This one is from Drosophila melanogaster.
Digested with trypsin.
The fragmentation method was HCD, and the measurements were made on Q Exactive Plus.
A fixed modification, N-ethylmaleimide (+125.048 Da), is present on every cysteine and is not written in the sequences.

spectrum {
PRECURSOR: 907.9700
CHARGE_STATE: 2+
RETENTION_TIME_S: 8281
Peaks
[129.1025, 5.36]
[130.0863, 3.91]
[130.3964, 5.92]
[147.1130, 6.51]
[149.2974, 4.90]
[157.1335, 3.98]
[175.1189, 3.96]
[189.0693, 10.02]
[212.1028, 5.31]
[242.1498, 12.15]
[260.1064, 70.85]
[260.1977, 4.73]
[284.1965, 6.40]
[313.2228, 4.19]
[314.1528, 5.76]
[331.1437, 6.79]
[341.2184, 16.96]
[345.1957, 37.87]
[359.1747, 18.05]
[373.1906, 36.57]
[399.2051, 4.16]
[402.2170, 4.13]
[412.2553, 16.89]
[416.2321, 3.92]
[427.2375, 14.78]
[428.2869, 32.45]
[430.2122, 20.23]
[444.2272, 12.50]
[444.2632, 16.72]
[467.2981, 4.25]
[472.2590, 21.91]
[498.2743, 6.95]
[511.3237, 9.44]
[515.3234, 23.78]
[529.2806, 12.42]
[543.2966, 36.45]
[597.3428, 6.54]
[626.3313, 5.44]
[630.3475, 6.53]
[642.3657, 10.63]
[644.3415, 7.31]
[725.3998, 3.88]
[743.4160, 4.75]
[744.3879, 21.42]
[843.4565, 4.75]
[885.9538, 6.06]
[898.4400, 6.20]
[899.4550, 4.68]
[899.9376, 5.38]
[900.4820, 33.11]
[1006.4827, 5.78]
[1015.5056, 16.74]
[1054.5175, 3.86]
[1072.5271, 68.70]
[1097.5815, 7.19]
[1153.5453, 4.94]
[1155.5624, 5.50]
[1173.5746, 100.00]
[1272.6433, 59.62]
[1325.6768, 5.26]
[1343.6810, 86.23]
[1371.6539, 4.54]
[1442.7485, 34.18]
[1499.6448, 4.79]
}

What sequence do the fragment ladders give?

The neutral mass calculated from the precursor m/z 907.9700 and charge 2+ is 1813.925 Da.

y series, C-terminal residue first, counted from water plus a proton (19.018):
y1 147.1130: +128.0952 = K
y2 260.1977: +113.0847 = L/I
y4 428.2869: +168.0892 = tentatively A + P, order unknown
y5 515.3234: +87.0365 = S
y6 630.3475: +115.0241 = D
y7 744.3879: +114.0404 = N
y8 843.4565: +99.0686 = V
y9 900.4820: +57.0255 = G
y10 1015.5056: +115.0236 = D
y11 1072.5271: +57.0215 = G
y12 1173.5746: +101.0475 = T
y13 1272.6433: +99.0687 = V
y14 1343.6810: +71.0377 = A
y15 1442.7485: +99.0675 = V
From the final y ion to the whole peptide (MH+): 372.18 = a gap, left open

Here is the b series, read from the N-terminus and starting from a proton (1.007):
b2 189.0693: +188.0620 = tentatively G + M, or S + T, order unknown
b3 260.1064: +71.0371 = A
b4 373.1906: +113.0842 = L/I
b5 472.2590: +99.0684 = V
b6 543.2966: +71.0376 = A
b7 642.3657: +99.0691 = V
b8 743.4160: +101.0503 = T

What the steps support is [gap 188.0620]ALVAVTGDGVNDS[gap 168.0892]LK; they leave the rest open. Read L as L or I.

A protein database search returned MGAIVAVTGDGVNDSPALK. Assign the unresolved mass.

188.0620 Da is MG, whose residues add up to 188.062.
168.0892 Da is PA, whose residues add up to 168.090.
Peptide mass: 1813.924 Da (calculated).

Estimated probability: 99%
Identified fragments: 129.10 y1-H2O, 130.09 y1-NH3, 147.11 y1, 189.07 b2, 242.15 internal GAI, 260.11 b3, 260.20 y2, 284.20 internal AIV, 313.22 y3-H2O, 341.22 internal GAIV, 345.20 a4, 373.19 b4, 428.29 y4, 444.26 a5, 472.26 b5, 515.32 y5, 543.30 b6, 630.35 y6, 642.37 b7, 725.40 b8-H2O, 743.42 b8, 744.39 y7, 843.46 y8, 899.46 precursor-NH3++, 900.48 y9, 1015.51 y10, 1054.52 y11-H2O, 1072.53 y11, 1155.56 y12-H2O, 1173.57 y12, 1272.64 y13, 1325.68 y14-H2O, 1343.68 y14, 1442.75 y15